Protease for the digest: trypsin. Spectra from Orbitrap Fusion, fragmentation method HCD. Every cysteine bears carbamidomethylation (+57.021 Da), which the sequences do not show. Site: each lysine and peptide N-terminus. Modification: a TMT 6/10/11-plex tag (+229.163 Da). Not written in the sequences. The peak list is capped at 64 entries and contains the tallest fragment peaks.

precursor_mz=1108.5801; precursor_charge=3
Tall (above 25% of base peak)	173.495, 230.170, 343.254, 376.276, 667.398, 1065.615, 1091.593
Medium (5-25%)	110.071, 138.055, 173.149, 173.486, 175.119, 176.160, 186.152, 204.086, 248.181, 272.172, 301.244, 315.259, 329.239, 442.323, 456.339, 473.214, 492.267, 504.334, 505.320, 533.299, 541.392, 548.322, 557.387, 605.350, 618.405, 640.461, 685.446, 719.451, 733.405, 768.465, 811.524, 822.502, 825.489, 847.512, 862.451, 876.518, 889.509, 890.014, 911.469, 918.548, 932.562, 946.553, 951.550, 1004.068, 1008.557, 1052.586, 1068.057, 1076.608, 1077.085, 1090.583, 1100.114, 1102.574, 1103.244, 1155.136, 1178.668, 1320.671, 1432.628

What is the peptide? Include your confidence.
LLTQHENIKNEIDNYEEDYQK - near certain

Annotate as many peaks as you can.
376.276	y1
504.334	y2
667.398	y3
911.469	y5
343.254	b1
456.339	b2
557.387	b3
685.446	b4
822.502	b5
951.550	b6
533.299	b7²⁺
1178.668	b8
768.465	b9²⁺
825.489	b10²⁺
890.014	b11²⁺
946.553	b12²⁺
1004.068	b13²⁺
1052.586	b14-NH3²⁺
1320.671	b18-NH3²⁺
315.259	a1
1102.574	precursor-H2O³⁺
110.071	imm. H
230.170	tag ion

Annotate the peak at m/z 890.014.
The peak at m/z 890.014 is the ion b11²⁺, which here means the first 11 residues (LLTQHENIKNE), charge 2+.

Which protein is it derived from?
Spectrin beta chain (A0A480YNX2), residues 1109 to 1129; it is shared, with other genes numbering 9.

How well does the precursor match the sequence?
Calc. m/z 1108.5836, error -3.2 ppm.

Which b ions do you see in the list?
b1, b2, b3, b4, b5, b6, b7, b8, b9, b10, b11, b12 and b13.